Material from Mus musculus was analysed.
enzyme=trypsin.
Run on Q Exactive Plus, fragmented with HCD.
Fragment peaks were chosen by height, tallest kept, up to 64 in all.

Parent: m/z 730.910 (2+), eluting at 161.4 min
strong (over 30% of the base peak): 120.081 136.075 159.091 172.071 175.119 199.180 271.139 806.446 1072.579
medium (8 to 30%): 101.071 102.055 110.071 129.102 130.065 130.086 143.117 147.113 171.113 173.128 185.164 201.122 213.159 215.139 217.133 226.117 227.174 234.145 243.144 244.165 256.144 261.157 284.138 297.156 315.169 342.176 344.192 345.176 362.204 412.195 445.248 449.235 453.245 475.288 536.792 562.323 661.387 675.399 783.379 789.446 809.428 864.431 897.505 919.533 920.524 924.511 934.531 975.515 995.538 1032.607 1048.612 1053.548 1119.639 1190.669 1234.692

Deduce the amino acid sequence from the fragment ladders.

Precursor m/z = 730.910, charge = 2+, neutral mass = 1459.805 Da.

In the y series, reading runs from the C-terminus and begins at water plus a proton (19.018):
y1 147.113: +128.095 = K
y2 234.145: +87.032 = S
y3 362.204: +128.059 = Q
y4 475.288: +113.084 = L/I
y6 675.399: +200.111 = a gap that fits L/I + S, or T + V (order open)
y7 806.446: +131.047 = M
y8 919.533: +113.087 = L/I
y9 1032.607: +113.074 = L/I
y10 1119.639: +87.032 = S
y11 1190.669: +71.030 = A
Last y -> MH+ (whole peptide): 270.14 = a gap that fits N + R (order open)

b ladder from the N-terminus, baseline proton = 1.007:
b2 172.071: +171.064 = a gap that fits G + N (order open)
b3 271.139: +99.068 = V
b4 342.176: +71.037 = A

Partial sequence: <171.064>VASLLM<200.111>LQSK. I and L are not distinguished.

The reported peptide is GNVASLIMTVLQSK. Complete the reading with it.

171.064 = GN (calculated 171.064)
200.111 = TV (calculated 200.116)
Peptide mass: 1459.807 Da (calculated).

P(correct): 99%
Marked peaks: 101.071 imm Q, 129.102 y1-H2O, 130.086 y1-NH3, 147.113 y1, 172.071 b2, 234.145 y2, 243.144 a3, 271.139 b3, 342.176 b4, 344.192 y3-H2O, 345.176 y3-NH3, 362.204 y3, 445.248 int. SLIM, 475.288 y4, 675.399 y6, 806.446 y7, 919.533 y8, 1032.607 y9, 1119.639 y10, 1190.669 y11